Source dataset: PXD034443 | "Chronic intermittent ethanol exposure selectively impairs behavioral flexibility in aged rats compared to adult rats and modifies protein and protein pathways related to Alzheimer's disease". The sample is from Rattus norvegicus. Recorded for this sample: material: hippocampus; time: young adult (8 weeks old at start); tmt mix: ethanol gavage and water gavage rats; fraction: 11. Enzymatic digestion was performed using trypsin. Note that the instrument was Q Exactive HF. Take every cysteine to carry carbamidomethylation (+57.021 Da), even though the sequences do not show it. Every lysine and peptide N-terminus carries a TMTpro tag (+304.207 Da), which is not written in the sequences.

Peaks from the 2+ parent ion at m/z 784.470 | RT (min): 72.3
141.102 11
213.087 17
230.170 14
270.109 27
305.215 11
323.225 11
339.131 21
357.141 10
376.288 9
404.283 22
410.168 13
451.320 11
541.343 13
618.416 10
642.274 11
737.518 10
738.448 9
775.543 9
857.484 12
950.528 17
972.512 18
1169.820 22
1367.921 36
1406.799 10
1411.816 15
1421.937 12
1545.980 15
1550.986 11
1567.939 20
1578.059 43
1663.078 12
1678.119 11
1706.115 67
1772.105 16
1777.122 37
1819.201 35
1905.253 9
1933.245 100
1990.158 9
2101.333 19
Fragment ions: 305.215 intact tag; 376.288 a_1; 404.283 b_1; 451.320 y_1; 618.416 b_3; 738.448 y_3; 950.528 y_5; 1567.939 precursor
Sequences that fit:
  VITPDTWK | 90%
Elemental formula: C61[13C]14H120N12[15N]4O19 | Theoretical neutral mass: 1566.9267 Da